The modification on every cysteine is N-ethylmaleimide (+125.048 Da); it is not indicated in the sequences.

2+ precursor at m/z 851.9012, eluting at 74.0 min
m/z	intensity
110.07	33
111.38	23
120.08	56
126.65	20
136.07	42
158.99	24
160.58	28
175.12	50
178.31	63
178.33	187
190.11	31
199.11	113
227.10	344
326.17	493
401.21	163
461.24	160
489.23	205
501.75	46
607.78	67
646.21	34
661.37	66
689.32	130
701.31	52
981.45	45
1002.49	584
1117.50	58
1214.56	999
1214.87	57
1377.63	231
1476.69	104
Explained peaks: y1 175.12 | y3 401.21 | y5 661.37 | y8 1002.49 | y8++ 501.75 | y9 1117.50 | y10 1214.56 | y10++ 607.78 | y11 1377.63 | y11++ 689.32 | y12 1476.69 | b2 227.10 | b3 326.17 | b4 489.23 | b6 701.31 | a2 199.11 | a4 461.24 | imm(F) 120.08 | imm(Y) 136.07
Peptide: PEVYPDPEDFIPER, probability 99%
Calculated monoisotopic mass: 1701.7886 Da
Error: -0.5 ppm
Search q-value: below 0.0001
Observed mass: 1701.788 Da

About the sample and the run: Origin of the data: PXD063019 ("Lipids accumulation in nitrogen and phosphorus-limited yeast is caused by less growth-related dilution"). The study covers Yarrowia lipolytica and Rhodotorula toruloides. Digest: trypsin. The fragments were produced by HCD.